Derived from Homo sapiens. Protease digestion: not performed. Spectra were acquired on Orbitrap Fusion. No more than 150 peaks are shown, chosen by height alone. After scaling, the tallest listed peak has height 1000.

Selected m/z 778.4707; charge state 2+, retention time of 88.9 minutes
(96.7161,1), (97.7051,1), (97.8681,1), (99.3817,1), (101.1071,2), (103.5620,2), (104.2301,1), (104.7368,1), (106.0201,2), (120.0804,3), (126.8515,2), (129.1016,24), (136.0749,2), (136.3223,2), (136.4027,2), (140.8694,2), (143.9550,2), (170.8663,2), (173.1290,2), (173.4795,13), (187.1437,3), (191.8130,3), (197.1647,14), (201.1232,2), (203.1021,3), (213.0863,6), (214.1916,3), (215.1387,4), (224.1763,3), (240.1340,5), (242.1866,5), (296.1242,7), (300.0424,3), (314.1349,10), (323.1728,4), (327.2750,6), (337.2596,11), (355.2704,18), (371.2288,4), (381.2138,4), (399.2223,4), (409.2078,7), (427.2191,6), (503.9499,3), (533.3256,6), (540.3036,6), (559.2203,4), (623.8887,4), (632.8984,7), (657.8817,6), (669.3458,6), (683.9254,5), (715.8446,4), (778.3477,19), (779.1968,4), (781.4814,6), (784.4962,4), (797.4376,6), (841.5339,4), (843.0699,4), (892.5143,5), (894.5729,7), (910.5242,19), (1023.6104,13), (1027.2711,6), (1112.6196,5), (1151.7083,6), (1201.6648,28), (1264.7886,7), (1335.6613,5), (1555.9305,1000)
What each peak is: 533.3256 is y5, 1201.6648 is y11, 657.8817 is y12^2+ +L, 242.1866 is b2 +KL, 355.2704 is b3 +L, 781.4814 is b7, 894.5729 is b8 +L, 1023.6104 is b9 +E, 1151.7083 is b10 +K, 1264.7886 is b11 +L, 632.8984 is b11^2+, 224.1763 is b2-H2O, 337.2596 is b3-H2O, 623.8887 is b11-H2O^2+, 101.1071 is a1, 214.1916 is a2, 327.2750 is a3, 1555.9305 is prec
Match: KLLPDTILEKLTTA - 0.60
Observed mass: 1554.927 Da